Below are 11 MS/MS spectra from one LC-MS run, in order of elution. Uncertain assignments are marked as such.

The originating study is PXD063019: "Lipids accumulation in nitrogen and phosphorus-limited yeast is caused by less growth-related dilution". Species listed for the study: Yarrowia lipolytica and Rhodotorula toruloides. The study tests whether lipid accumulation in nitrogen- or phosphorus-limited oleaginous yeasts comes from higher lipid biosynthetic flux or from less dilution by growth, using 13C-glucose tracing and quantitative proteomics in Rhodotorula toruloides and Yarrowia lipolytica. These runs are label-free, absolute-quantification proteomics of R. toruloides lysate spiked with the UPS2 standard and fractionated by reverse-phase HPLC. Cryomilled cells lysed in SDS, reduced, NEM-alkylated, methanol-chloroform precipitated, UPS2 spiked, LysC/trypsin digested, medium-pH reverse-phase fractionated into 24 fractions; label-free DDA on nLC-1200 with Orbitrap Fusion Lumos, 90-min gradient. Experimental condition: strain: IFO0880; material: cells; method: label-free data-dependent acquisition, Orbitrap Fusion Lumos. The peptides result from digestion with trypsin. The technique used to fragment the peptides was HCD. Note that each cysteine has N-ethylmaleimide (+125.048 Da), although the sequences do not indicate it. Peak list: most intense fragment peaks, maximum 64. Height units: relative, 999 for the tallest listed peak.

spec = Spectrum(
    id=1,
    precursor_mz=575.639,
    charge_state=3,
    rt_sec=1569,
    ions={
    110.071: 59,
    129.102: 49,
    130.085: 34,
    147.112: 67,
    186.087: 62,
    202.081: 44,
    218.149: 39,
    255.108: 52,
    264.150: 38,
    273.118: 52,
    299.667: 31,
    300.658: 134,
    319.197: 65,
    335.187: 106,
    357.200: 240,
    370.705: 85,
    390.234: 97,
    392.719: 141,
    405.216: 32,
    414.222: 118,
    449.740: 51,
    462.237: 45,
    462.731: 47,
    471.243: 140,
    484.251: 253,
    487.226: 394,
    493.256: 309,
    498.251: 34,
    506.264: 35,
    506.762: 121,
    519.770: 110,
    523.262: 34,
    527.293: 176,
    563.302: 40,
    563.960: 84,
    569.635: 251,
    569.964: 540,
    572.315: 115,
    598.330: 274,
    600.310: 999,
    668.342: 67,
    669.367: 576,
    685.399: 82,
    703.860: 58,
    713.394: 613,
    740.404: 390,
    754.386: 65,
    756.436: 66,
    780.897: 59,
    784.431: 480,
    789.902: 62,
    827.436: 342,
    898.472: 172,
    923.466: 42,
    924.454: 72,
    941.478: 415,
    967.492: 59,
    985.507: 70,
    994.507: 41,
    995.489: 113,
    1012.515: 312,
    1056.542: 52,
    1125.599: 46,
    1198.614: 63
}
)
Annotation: 110.071 = immonium H, 129.102 = y1-H2O, 130.085 = y1-NH3, 147.112 = y1, 186.087 = internal AN, 202.081 = internal NS, 218.149 = y2, 255.108 = b2-NH3, 264.150 = y5²⁺, 273.118 = internal ANS, 299.667 = y6²⁺, 300.658 = b5²⁺, 319.197 = y3, 335.187 = y7²⁺, 357.200 = b6²⁺, 370.705 = y8²⁺, 390.234 = y4, 392.719 = b7²⁺, 405.216 = y9-H2O²⁺, 414.222 = y9²⁺, 449.740 = b8²⁺, 462.237 = y10-H2O²⁺, 462.731 = y10-NH3²⁺, 471.243 = y10²⁺, 484.251 = b9-H2O²⁺, 487.226 = b4, 493.256 = b9²⁺, 498.251 = y11-NH3²⁺, 506.762 = y11²⁺, 519.770 = b10-H2O²⁺, 527.293 = y5, 563.302 = y12²⁺, 569.635 = precursor-H2O³⁺, 569.964 = precursor-NH3³⁺, 572.315 = a5, 598.330 = y6, 600.310 = b5, 668.342 = b13²⁺, 669.367 = y7, 685.399 = a6, 703.860 = b14²⁺, 713.394 = b6, 740.404 = y8, 754.386 = b15²⁺, 756.436 = a7, 780.897 = b16-H2O²⁺, 784.431 = b7, 789.902 = b16²⁺, 827.436 = y9, 898.472 = b8, 923.466 = y10-H2O, 924.454 = y10-NH3, 941.478 = y10, 967.492 = b9-H2O, 985.507 = b9, 994.507 = y11-H2O, 995.489 = y11-NH3, 1012.515 = y11, 1056.542 = b10, 1125.599 = y12, 1198.614 = b12
Ranked matches:
  RDSQLLANSAAAHATAK (confidence 0.99)
Modifications: none | Neutral mass: 1723.895 Da | Stretches of unproven order: R1-Q4

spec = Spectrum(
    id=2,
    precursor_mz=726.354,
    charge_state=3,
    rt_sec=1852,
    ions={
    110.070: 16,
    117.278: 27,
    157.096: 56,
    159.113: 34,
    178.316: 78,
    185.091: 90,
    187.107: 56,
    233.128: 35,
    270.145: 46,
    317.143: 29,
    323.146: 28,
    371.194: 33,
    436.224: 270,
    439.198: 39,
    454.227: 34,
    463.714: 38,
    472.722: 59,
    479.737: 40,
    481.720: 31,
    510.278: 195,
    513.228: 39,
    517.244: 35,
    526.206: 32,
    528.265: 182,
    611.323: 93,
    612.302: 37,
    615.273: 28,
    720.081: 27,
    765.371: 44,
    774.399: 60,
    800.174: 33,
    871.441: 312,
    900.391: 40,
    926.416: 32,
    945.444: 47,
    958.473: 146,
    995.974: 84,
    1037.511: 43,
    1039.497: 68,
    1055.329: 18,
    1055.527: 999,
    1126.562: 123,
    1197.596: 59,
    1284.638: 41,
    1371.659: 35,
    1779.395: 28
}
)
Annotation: 110.070 = immonium H, 157.096 = internal PS-CO, 159.113 = a2, 185.091 = internal PS, 187.107 = b2, 270.145 = b3-H2O, 317.143 = internal SASA, 371.194 = b4-H2O, 436.224 = y7²⁺, 479.737 = y8²⁺, 510.278 = y4, 528.265 = y9²⁺, 611.323 = y5, 765.371 = y15²⁺, 871.441 = y7, 945.444 = y19²⁺, 958.473 = y8, 995.974 = y20²⁺, 1037.511 = y9-H2O, 1039.497 = y21²⁺, 1055.527 = y9, 1126.562 = y10, 1197.596 = y11, 1284.638 = y12, 1371.659 = y13
Ranked matches:
  VSTTTSASASSAAPSPYTPHTR (confidence 0.99)
Modifications: none | Neutral mass: 2176.040 Da | Stretches of unproven order: T4-A7, S8-A9, P16-Y17, P19-R22

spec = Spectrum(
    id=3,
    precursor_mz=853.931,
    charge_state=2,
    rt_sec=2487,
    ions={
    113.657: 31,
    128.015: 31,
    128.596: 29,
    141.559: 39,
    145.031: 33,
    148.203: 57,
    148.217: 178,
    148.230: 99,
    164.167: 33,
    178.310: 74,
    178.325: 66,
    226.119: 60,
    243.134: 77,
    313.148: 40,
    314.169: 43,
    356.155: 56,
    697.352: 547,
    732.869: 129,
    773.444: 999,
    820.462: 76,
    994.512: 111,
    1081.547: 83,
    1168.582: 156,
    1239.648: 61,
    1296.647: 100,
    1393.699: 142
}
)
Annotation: 226.119 = internal APG, 243.134 = b2, 314.169 = b3, 697.352 = y15²⁺, 732.869 = y16²⁺, 820.462 = y8, 994.512 = y10, 1081.547 = y11, 1168.582 = y12, 1296.647 = y14, 1393.699 = y15
Ranked matches:
  LEAPGASSSSASTALTTR (confidence 0.90)
Modifications: none | Neutral mass: 1705.847 Da | Stretches of unproven order: L1-E2, G5-A6, A11-R18

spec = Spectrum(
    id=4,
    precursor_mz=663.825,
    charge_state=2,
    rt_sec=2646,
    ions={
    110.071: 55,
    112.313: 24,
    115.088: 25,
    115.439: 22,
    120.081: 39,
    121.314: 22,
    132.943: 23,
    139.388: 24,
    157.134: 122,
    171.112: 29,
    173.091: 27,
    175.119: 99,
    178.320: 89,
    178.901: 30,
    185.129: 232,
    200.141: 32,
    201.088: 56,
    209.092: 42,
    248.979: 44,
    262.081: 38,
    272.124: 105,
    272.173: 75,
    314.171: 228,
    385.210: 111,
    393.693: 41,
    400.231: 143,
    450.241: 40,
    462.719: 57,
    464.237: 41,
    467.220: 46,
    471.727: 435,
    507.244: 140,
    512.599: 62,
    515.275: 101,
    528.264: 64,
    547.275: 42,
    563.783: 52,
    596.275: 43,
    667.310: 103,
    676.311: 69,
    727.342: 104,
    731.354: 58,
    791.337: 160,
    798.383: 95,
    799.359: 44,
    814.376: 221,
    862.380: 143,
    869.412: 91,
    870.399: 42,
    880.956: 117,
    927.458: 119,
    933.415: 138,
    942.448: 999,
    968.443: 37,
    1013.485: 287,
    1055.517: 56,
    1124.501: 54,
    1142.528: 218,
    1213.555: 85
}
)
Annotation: 157.134 = a2, 173.091 = internal AE-CO, 175.119 = y1, 185.129 = b2, 201.088 = internal AE, 272.124 = internal AEA, 272.173 = y2, 314.171 = b3, 385.210 = b4, 462.719 = y8-H2O²⁺, 471.727 = y8²⁺, 507.244 = y9²⁺, 515.275 = y4, 731.354 = y6, 869.412 = b9, 942.448 = y8, 1013.485 = y9, 1142.528 = y10, 1213.555 = y11
Ranked matches:
  IAEAPNTDGWPR (confidence 0.99)
Modifications: none | Neutral mass: 1325.635 Da | Stretches of unproven order: P5-N6, T7-D8

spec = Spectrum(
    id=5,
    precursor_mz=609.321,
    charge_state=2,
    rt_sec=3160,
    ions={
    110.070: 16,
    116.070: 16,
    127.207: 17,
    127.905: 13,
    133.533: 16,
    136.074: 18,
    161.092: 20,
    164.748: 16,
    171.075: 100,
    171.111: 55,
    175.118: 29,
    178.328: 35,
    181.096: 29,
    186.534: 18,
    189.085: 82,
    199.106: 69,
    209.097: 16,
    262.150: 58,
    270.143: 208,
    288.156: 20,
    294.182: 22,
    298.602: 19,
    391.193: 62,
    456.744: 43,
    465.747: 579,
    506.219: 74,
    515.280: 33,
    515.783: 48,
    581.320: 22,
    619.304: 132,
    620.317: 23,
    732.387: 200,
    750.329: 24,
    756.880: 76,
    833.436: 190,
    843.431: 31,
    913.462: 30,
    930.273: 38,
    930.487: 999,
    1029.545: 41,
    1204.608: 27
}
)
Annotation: 161.092 = a2, 171.075 = b2-H2O, 171.111 = internal PT-CO, 175.118 = y1, 181.096 = internal PT-H2O, 189.085 = b2, 199.106 = internal PT, 262.150 = y2, 270.143 = b3-H2O, 288.156 = b3, 391.193 = y3, 456.744 = y8-H2O²⁺, 465.747 = y8²⁺, 506.219 = y4, 515.280 = y9²⁺, 619.304 = y5, 732.387 = y6, 833.436 = y7, 913.462 = y8-NH3, 930.487 = y8, 1029.545 = y9
Ranked matches:
  STVPTLLDESR (confidence 0.99)
Modifications: none | Neutral mass: 1216.627 Da | Stretches of unproven order: S1-T2

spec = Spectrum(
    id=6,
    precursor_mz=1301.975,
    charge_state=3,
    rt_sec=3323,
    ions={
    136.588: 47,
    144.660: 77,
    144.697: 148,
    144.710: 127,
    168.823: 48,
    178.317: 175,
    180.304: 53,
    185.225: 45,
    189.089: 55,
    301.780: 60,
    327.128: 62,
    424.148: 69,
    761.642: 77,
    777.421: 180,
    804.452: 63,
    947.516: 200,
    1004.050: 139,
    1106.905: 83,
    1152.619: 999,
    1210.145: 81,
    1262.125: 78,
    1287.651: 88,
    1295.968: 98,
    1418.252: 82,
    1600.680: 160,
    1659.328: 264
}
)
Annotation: 189.089 = internal ST, 327.128 = b4-H2O, 777.421 = y15²⁺, 947.516 = y19²⁺, 1004.050 = y20²⁺, 1152.619 = y23²⁺, 1210.145 = y24²⁺, 1295.968 = precursor-H2O³⁺, 1600.680 = b15, 1659.328 = y32²⁺
Ranked matches:
  GASENKPQEQGMEVDPAELPATAPQASTSVSTPAPVRR (confidence 0.60)
Neutral mass: 3902.903 Da

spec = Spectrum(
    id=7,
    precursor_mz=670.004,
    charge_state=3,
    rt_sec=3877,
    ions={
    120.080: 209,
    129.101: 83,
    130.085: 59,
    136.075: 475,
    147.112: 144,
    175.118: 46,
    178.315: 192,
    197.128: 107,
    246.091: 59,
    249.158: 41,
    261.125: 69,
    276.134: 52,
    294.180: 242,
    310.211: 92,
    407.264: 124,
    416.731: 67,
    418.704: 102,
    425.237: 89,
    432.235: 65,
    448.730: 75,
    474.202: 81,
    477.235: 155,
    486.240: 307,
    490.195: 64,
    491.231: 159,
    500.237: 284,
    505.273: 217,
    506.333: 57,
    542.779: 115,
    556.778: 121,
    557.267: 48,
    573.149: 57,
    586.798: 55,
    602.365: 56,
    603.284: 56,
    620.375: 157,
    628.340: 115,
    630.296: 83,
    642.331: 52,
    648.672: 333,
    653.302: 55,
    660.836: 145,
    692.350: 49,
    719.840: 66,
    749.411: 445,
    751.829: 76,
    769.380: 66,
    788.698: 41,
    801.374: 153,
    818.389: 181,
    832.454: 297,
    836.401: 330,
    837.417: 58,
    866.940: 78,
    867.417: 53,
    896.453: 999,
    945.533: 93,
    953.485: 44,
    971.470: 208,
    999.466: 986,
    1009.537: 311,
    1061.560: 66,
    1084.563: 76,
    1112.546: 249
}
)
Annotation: 120.080 = immonium F, 129.101 = y1-H2O, 130.085 = y1-NH3, 136.075 = immonium Y, 147.112 = y1, 261.125 = internal PY, 276.134 = b2, 294.180 = y2, 407.264 = y3, 416.731 = y7-CH4SO²⁺, 418.704 = b7²⁺, 432.235 = b3, 448.730 = y7²⁺, 490.195 = internal M[+15.9949]ENV, 491.231 = b8-H2O²⁺, 500.237 = b8²⁺, 505.273 = y8²⁺, 506.333 = y4, 556.778 = b9²⁺, 586.798 = y9²⁺, 620.375 = y5, 630.296 = b10²⁺, 648.672 = precursor-CH4SO³⁺, 692.350 = b5, 749.411 = y6, 801.374 = b13²⁺, 818.389 = b7-H2O, 832.454 = y7-CH4SO, 836.401 = b7, 866.940 = y14²⁺, 896.453 = y7, 945.533 = y8-CH4SO, 971.470 = a8, 999.466 = b8, 1009.537 = y8, 1112.546 = b9
Ranked matches:
  FQRPYGSYIM[+15.9949]ENVLFK (confidence 0.99)
Modifications: oxidation on M10 | Neutral mass: 2006.990 Da | Stretches of unproven order: F1-Q2, P4-Y5, G6-S7

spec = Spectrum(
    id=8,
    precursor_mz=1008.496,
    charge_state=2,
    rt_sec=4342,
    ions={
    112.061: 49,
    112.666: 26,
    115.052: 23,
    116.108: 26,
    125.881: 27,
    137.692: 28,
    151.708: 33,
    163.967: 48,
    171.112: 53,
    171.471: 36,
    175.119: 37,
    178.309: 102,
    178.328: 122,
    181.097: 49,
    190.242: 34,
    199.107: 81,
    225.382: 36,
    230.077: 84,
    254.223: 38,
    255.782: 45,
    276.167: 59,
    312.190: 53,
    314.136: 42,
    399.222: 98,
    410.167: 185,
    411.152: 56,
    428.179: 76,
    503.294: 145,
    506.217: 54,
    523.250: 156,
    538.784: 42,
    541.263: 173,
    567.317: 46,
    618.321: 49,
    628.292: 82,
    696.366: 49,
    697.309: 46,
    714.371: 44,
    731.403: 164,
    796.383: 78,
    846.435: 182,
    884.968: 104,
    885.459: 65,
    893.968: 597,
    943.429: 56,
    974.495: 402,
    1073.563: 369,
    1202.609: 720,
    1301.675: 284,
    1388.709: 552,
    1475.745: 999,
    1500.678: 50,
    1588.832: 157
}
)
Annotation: 171.112 = internal PT-CO, 175.119 = y1, 181.097 = internal PT-H2O, 199.107 = internal PT, 230.077 = b2, 276.167 = y2, 314.136 = internal DPT, 399.222 = internal PTLS, 410.167 = b4-H2O, 411.152 = b4-NH3, 428.179 = b4, 503.294 = y4, 523.250 = b5-H2O, 541.263 = b5, 618.321 = y5, 628.292 = b6, 697.309 = b7-H2O, 714.371 = y6-NH3, 731.403 = y6, 796.383 = b8-H2O, 846.435 = y7, 884.968 = y16-H2O²⁺, 885.459 = y16-NH3²⁺, 893.968 = y16²⁺, 943.429 = b9, 974.495 = y8, 1073.563 = y9, 1202.609 = y10, 1301.675 = y11, 1388.709 = y12, 1475.745 = y13, 1588.832 = y14
Ranked matches:
  NDPTLSSVEVQDLDNLTR (confidence 0.99)
Modifications: none | Neutral mass: 2014.977 Da | Stretches of unproven order: N1-D2, P3-T4, N15-L16

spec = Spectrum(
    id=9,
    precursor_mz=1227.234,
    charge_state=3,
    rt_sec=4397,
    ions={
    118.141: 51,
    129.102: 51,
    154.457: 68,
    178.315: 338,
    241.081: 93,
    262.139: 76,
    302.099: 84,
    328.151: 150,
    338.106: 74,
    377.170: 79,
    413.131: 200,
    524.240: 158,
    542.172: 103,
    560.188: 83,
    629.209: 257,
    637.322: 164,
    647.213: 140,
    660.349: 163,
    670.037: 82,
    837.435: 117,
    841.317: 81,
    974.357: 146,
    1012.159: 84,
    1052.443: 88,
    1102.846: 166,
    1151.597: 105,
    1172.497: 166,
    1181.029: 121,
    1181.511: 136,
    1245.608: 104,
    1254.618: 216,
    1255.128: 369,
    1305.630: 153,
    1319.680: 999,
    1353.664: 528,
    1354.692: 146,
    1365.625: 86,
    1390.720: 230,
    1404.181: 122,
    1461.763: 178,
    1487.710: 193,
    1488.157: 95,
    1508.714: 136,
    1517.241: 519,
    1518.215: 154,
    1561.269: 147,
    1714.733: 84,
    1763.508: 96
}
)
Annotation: 129.102 = y1-H2O, 241.081 = b2-H2O, 262.139 = y2, 302.099 = internal EGD, 328.151 = internal PET, 377.170 = y3, 413.131 = b4-H2O, 524.240 = y4, 542.172 = b5-H2O, 560.188 = b5, 629.209 = b6-H2O, 637.322 = y5, 647.213 = b6, 660.349 = y12²⁺, 837.435 = y7, 974.357 = b9, 1052.443 = b20²⁺, 1151.597 = y10, 1172.497 = b23-NH3²⁺, 1181.029 = b23²⁺, 1245.608 = y24-H2O²⁺, 1254.618 = y24²⁺, 1255.128 = y24²⁺+i, 1319.680 = y12, 1353.664 = y26²⁺, 1390.720 = y13, 1404.181 = y27²⁺, 1461.763 = y14, 1508.714 = y29-NH3²⁺, 1517.241 = y29²⁺
Ranked matches:
  EEGDESPETPTPAVQHEAAQDAAPASVQSILFDDK (confidence 0.90)
Modifications: none | Neutral mass: 3678.680 Da | Stretches of unproven order: E1-E5, P7-E8, P10-T11, P12-Q20, P24-A25, S26-Q28, S29-I30, D34-K35

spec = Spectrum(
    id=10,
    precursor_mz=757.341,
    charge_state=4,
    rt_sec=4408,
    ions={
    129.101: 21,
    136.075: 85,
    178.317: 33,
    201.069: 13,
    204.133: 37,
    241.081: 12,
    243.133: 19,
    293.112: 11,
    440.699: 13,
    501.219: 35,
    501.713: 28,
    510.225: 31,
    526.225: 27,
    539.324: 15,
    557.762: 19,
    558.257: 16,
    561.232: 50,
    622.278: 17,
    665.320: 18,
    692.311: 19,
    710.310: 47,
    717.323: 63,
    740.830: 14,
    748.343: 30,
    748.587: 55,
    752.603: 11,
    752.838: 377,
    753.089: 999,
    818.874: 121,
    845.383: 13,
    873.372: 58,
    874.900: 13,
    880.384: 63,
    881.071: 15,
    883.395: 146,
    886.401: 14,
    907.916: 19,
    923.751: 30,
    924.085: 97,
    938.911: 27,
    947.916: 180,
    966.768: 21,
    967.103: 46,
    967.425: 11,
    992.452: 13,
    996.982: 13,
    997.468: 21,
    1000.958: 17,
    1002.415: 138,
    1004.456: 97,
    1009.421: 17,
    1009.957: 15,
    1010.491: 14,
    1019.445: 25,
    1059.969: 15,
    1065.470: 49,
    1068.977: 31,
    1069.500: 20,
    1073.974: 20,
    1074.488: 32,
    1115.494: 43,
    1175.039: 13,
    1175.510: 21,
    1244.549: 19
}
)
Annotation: 129.101 = y1-H2O, 136.075 = immonium Y, 204.133 = y2, 241.081 = b2-NH3, 243.133 = internal EL, 293.112 = internal YE, 440.699 = y7²⁺, 501.219 = b8-H2O²⁺, 501.713 = b8-NH3²⁺, 510.225 = b8²⁺, 526.225 = b4-NH3, 557.762 = b9-H2O²⁺, 558.257 = b9-NH3²⁺, 561.232 = y4, 622.278 = b10-H2O²⁺, 710.310 = b6-NH3, 717.323 = y6, 740.830 = y11²⁺, 752.838 = precursor-H2O⁴⁺, 753.089 = precursor-NH3⁴⁺, 818.874 = y13²⁺, 873.372 = b7-NH3, 880.384 = y7, 883.395 = y14²⁺, 907.916 = b15-NH3²⁺, 923.751 = y22³⁺, 938.911 = y15-H2O²⁺, 947.916 = y15²⁺, 966.768 = y23³⁺, 967.103 = y23³⁺+i, 1000.958 = b16-NH3²⁺, 1002.415 = b8-NH3, 1004.456 = y16²⁺, 1009.421 = y8, 1019.445 = b8, 1059.969 = y17-H2O²⁺, 1065.470 = b17-NH3²⁺, 1068.977 = y17²⁺, 1073.974 = b17²⁺, 1115.494 = b9-NH3, 1175.510 = b19-NH3²⁺, 1244.549 = b10-NH3
Ranked matches:
  QEERPSYELEEGVREWEYGVCEGK (confidence 0.99)
Modifications: only the fixed ones | Neutral mass: 3025.335 Da | Stretches of unproven order: E3-Y7, G12-V13, R14-W16, G19-V20, C21-E22, G23-K24

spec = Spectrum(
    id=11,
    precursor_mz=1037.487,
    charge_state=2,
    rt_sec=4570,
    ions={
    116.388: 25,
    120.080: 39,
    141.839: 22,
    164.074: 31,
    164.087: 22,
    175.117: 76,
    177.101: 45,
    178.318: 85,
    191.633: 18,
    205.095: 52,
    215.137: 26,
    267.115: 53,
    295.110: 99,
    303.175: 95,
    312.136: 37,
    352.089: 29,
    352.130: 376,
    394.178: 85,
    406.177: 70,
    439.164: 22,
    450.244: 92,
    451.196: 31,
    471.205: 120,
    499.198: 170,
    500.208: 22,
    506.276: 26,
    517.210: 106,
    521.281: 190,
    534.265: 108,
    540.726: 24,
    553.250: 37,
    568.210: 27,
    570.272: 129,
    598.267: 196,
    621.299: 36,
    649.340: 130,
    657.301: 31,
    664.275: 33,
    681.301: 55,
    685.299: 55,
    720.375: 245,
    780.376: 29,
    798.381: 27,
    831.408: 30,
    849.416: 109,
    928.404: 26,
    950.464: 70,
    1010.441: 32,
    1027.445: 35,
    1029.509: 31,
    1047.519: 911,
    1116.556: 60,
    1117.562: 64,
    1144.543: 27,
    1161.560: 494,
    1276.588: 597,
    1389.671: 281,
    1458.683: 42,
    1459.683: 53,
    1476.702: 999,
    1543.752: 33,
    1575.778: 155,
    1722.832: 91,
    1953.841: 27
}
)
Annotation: 120.080 = immonium F, 175.117 = y1, 177.101 = a2, 205.095 = b2, 267.115 = internal FM[+15.9949]-CO, 295.110 = internal FM[+15.9949], 303.175 = y2, 352.130 = b3, 394.178 = internal M[+15.9949]FV, 450.244 = y3, 471.205 = a4, 499.198 = b4, 521.281 = y4, 534.265 = b5-CH4SO, 570.272 = a5, 598.267 = b5, 621.299 = b6-CH4SO, 649.340 = y5, 657.301 = a6, 685.299 = b6, 720.375 = y6, 780.376 = b7-H2O, 798.381 = b7, 831.408 = y7-H2O, 849.416 = y7, 950.464 = y8, 1027.445 = b9, 1029.509 = y9-H2O, 1047.519 = y9, 1144.543 = y10-NH3, 1161.560 = y10, 1276.588 = y11, 1389.671 = y12, 1458.683 = y13-H2O, 1459.683 = y13-NH3, 1476.702 = y13, 1575.778 = y14, 1722.832 = y15
Ranked matches:
  GFM[+15.9949]FVSLDNPTEAQAFQR (confidence 0.99)
Modifications: oxidation on M3 | Neutral mass: 2072.959 Da | Stretches of unproven order: G1-F2